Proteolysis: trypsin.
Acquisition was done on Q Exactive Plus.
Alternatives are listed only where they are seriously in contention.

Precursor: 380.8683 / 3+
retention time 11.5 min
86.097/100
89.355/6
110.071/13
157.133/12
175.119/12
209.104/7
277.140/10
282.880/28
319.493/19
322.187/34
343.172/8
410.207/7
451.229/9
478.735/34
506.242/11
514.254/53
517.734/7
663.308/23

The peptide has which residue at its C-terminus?
That is arginine (R).

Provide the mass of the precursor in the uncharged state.
Multiplying (m/z − 1.00728) by 3 gives a neutral mass of 1139.583 Da.

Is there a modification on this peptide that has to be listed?
The answer is no.

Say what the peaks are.
175.119 -> y1 +R | 451.229 -> y3 +EF | 663.308 -> y5 +PD | 478.735 -> y7++ +HR | 319.493 -> y7+++ | 514.254 -> y8++ +A | 343.172 -> y8+++ | 322.187 -> b3 +LAH | 410.207 -> b7++ | 157.133 -> a2 | 209.104 -> int. AH | 506.242 -> int. HRPD | 86.097 -> L/I immonium | 110.071 -> H immonium

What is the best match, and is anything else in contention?
1. LAHRPDEFR (99%)